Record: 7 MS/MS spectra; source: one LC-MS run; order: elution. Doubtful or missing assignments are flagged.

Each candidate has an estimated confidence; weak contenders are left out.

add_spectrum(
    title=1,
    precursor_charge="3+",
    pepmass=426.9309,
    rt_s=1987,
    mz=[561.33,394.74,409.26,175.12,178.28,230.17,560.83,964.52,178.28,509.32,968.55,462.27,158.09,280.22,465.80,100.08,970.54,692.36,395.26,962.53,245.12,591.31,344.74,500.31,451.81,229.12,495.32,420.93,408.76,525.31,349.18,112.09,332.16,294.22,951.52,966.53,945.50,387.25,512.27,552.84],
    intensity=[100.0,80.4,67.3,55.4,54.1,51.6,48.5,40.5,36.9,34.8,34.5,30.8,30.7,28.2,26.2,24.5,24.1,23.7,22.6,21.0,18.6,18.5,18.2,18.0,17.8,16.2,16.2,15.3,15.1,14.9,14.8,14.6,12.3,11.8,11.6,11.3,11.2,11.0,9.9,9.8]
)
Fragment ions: y1 = 175.12, y3 = 349.18, y4 = 462.27, y5 = 591.31, y6 = 692.36, b1^2 = 294.22, b2^2 = 344.74, b3^2 = 409.26, b4^2 = 465.80, b5^2 = 509.32, b6^2 = 552.84, y1-NH3 = 158.09, y2-NH3 = 245.12, y3-NH3 = 332.16, b5-H2O^2 = 500.31, precursor-H2O^3 = 420.93, imm. R-NH3 = 112.09, tag ion = 230.17
Leading candidate: [+229.1629]-K[+229.1629]TELSSR - 99%

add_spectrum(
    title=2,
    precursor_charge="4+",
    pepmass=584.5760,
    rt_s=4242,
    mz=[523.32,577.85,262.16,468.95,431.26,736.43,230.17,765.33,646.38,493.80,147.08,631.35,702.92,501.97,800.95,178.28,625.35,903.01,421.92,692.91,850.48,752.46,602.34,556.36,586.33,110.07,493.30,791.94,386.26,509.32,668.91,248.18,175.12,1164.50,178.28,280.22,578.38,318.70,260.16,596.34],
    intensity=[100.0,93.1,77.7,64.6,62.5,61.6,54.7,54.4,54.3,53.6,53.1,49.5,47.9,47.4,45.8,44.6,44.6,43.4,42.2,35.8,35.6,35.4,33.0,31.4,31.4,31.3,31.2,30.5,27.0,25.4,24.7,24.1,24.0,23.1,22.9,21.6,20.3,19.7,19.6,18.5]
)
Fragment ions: y1 = 147.08, y2 = 260.16, b5^2 = 509.32, b6^2 = 577.85, b7^2 = 646.38, b7^3 = 431.26, b8^2 = 702.92, b8^3 = 468.95, b9^2 = 752.46, b9^3 = 501.97, b11^2 = 903.01, b11^3 = 602.34, b12^3 = 631.35, imm. H = 110.07, tag ion = 230.17
Leading candidate: [+229.1629]-STEIK[+229.1629]HHIVWDSPSLQ - 99%

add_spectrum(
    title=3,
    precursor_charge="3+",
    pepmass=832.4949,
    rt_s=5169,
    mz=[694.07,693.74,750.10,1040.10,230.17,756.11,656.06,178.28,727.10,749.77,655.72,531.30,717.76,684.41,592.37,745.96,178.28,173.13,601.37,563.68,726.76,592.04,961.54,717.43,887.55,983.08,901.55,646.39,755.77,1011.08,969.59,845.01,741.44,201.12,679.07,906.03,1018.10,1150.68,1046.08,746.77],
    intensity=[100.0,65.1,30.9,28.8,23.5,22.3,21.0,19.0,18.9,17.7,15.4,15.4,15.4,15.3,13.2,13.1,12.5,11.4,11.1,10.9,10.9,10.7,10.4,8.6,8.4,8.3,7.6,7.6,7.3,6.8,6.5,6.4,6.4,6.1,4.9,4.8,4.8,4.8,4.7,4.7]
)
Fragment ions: y15^3 = 694.07, y16^3 = 727.10, b3 = 531.30, b8^2 = 745.96, b10^2 = 845.01, b11^2 = 901.55, b12^2 = 983.08, b13^2 = 1040.10, tag ion = 230.17
Leading candidate: [+229.1629]-SVDK[+229.1629]STGK[+229.1629]PTLYNVSLV - 90%

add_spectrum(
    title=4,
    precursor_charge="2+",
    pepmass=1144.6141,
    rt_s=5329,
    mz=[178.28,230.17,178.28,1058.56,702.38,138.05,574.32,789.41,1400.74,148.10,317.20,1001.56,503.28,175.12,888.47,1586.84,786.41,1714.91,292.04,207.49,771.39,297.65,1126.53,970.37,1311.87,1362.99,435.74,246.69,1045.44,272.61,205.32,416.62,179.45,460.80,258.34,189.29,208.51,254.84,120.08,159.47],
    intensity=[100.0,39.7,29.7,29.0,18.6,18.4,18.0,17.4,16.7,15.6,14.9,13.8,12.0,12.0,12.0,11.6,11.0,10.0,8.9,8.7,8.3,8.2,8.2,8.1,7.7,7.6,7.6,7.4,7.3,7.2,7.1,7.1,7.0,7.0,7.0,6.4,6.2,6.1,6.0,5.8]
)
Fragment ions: y1 = 175.12, y11 = 1058.56, y14 = 1400.74, y16 = 1586.84, y17 = 1714.91, b1 = 317.20, b2 = 503.28, b3 = 574.32, b4 = 702.38, b5 = 789.41, b6 = 888.47, b7 = 1001.56, y8-NH3 = 786.41, b5-H2O = 771.39, tag ion = 230.17
Leading candidate: [+229.1629]-SWAQSVLTQPASVSGSLGQR - 90%

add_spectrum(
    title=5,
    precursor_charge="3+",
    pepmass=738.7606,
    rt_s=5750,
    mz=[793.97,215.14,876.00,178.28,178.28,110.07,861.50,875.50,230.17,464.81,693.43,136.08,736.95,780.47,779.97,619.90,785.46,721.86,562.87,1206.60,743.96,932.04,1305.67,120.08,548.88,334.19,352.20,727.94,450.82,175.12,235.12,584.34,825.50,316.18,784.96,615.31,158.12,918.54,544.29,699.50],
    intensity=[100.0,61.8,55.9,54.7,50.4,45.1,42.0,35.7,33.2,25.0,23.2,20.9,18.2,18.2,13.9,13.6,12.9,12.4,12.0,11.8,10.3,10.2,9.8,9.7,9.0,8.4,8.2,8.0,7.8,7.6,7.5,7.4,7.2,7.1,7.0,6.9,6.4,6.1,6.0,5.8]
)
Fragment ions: y2 = 215.14, y3 = 352.20, b3^2 = 464.81, b5^2 = 562.87, b6^2 = 619.90, b7^2 = 693.43, b8^2 = 736.95, b9^2 = 793.97, b10^2 = 875.50, b11^2 = 932.04, y3-H2O = 334.19, b8-H2O^2 = 727.94, b9-H2O^2 = 784.96, b9-NH3^2 = 785.46, int. HP = 235.12, imm. H = 110.07, imm. F = 120.08, imm. Y = 136.08, tag ion = 230.17, b10^2 M+1 = 876.00
Leading candidate: [+229.1629]-LK[+100.0160]K[+229.1629]PVNFSNYIHPV - 90%

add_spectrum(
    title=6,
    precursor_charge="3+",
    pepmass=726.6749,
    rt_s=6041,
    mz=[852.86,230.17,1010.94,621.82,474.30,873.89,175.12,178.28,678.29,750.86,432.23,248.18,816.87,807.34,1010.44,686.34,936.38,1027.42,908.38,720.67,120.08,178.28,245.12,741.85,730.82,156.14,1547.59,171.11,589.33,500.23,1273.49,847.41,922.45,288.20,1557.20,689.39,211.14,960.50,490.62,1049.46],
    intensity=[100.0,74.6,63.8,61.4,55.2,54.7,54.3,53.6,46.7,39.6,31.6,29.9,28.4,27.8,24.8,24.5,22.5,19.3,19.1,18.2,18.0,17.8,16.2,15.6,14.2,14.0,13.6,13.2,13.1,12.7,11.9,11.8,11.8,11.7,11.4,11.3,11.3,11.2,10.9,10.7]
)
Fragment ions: no ion series assigned
Leading candidate: unknown

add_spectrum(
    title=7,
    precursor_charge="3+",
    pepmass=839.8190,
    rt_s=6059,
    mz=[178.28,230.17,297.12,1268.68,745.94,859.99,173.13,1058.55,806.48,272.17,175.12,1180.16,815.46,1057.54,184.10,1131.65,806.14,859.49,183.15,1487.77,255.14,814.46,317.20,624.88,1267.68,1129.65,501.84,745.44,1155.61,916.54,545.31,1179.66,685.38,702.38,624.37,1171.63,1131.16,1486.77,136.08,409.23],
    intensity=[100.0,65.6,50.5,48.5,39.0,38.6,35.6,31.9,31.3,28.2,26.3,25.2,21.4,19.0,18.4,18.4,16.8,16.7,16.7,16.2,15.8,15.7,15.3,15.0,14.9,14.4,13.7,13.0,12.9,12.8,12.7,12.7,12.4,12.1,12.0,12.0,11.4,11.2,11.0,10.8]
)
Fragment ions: y1 = 175.12, y2 = 272.17, y3 = 409.23, y5 = 685.38, y8 = 1155.61, y11 = 1486.77, b1 = 317.20, b7^2 = 624.37, b9^2 = 745.44, b10^2 = 859.49, y2-NH3 = 255.14, imm. Y = 136.08, tag ion = 230.17, b7^2 M+1 = 624.88, b9^2 M+1 = 745.94, b10^2 M+1 = 859.99, y11 M+1 = 1487.77
Leading candidate: [+229.1629]-SIEK[+229.1629]ISMLEK[+100.0160]IYIHPR isolated at M+2 - 90%

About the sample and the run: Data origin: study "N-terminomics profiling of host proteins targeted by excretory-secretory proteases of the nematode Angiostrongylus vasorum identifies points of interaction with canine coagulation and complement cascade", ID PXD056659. The study's record names Canis lupus familiaris and Angiostrongylus vasorum. The sample: material: serum; health: healthy; tmt channels: Angiostrongylus vasorum ESP-treated and PBS control, 5 dogs each; extract: post-polymer N-terminal peptides (TAILS). Protein digestion was performed with trypsin. The spectra come from Orbitrap Fusion Lumos, and fragmentation was by HCD.